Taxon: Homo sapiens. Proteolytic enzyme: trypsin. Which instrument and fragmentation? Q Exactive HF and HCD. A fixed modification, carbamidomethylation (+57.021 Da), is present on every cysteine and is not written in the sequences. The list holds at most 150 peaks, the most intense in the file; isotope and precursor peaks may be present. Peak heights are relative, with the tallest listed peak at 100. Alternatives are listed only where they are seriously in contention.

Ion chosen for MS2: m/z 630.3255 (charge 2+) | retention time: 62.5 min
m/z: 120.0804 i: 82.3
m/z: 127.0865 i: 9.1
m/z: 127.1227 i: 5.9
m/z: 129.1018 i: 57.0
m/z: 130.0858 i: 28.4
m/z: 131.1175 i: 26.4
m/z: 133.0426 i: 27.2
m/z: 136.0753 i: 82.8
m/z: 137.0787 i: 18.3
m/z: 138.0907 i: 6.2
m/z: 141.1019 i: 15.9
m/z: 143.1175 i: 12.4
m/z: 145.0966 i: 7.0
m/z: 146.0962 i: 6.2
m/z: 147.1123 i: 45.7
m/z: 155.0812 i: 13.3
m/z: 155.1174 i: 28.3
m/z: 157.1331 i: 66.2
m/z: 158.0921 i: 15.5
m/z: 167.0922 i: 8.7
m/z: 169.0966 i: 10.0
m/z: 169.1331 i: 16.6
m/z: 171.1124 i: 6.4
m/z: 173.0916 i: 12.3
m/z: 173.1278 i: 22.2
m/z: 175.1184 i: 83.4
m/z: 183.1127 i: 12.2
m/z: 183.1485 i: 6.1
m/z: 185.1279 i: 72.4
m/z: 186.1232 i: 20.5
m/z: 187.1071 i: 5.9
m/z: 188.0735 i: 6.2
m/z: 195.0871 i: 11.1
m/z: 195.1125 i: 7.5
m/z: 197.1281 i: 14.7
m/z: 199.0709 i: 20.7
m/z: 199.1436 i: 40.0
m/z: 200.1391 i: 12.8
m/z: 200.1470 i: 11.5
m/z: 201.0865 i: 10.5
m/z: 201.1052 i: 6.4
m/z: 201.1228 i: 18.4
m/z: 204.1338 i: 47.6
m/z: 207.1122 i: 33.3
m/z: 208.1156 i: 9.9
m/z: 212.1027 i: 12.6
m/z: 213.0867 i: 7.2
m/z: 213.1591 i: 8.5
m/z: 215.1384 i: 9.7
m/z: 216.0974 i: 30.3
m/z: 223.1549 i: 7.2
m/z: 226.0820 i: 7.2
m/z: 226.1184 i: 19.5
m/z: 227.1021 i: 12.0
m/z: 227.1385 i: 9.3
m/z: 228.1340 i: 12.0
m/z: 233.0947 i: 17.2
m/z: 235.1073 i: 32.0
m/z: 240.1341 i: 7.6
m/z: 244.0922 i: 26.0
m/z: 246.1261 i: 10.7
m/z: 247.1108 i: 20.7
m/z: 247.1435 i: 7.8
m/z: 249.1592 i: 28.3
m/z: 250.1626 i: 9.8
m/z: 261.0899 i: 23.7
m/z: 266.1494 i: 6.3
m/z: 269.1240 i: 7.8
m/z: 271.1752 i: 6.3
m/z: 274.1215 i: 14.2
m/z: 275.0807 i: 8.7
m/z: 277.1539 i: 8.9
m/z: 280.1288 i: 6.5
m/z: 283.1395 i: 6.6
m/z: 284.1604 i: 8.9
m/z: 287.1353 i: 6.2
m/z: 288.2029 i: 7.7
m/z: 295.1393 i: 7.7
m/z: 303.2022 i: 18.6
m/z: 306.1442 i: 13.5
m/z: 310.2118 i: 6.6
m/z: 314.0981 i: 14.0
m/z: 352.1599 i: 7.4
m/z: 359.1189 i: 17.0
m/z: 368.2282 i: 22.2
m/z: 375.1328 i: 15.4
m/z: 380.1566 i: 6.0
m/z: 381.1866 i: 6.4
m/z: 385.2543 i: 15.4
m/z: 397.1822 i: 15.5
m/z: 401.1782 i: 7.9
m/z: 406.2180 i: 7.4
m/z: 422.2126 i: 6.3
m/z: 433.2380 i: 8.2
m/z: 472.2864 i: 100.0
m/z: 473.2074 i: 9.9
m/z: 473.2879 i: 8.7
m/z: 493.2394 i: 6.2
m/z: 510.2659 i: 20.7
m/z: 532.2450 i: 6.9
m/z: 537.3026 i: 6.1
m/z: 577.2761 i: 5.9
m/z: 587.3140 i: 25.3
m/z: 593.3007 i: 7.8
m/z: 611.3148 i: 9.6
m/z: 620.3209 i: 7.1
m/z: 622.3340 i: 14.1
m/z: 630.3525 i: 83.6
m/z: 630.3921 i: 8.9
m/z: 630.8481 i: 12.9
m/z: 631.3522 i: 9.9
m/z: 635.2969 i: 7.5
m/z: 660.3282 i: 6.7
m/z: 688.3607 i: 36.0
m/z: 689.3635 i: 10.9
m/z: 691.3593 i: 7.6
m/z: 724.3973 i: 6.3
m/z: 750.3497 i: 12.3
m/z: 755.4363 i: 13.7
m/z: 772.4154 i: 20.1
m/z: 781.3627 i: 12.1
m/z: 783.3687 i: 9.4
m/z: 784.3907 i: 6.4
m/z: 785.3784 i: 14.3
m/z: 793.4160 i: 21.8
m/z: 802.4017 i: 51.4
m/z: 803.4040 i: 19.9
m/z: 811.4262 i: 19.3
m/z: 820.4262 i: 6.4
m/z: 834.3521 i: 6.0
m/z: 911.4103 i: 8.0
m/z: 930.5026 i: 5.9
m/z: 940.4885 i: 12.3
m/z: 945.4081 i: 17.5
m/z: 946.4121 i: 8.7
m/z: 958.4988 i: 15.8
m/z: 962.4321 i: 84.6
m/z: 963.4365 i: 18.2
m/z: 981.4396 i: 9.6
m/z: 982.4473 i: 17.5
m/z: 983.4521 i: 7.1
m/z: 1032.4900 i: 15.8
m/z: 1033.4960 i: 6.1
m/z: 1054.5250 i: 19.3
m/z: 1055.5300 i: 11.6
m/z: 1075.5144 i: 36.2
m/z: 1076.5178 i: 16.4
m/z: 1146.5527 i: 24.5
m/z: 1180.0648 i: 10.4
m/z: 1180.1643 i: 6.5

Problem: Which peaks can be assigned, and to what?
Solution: y1 = 175.1184 | y2 = 288.2029 | y3 = 385.2543 | y4 = 472.2864 | y5 = 587.3140 | y6 = 688.3607 | y7 = 802.4017 | y8 = 962.4321 | y9 = 1075.5144 | y10 = 1146.5527 | b2 = 185.1279 | y1-NH3 = 158.0921 | y2-NH3 = 271.1752 | y3-NH3 = 368.2282 | y7-H2O = 784.3907 | y7-NH3 = 785.3784 | y8-NH3 = 945.4081 | y8-NH3^2+ = 473.2074 | a2 = 157.1331 | C(cam) immonium = 133.0426 | y4 iso1 = 473.2879 | y6 iso1 = 689.3635 | y7 iso1 = 803.4040 | y8-NH3 iso1 = 946.4121 | y8 iso1 = 963.4365 | y9 iso1 = 1076.5178

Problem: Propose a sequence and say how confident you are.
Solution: {"IALCNTDSPLR": "99%"}

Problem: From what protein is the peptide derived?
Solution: Small ribosomal subunit protein uS2B (RPSA2, A0A8I5KQE6), residues 145 to 155 (not unique: other genes encoding it, 1).

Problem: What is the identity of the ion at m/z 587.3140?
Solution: That's y5 at m/z 587.3140, in other words the last 5 residues (DSPLR), charge 1+.

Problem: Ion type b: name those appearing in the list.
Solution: b2.

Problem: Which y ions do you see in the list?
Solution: y1, y2, y3, y4, y5, y6, y7, y8, y9 and y10.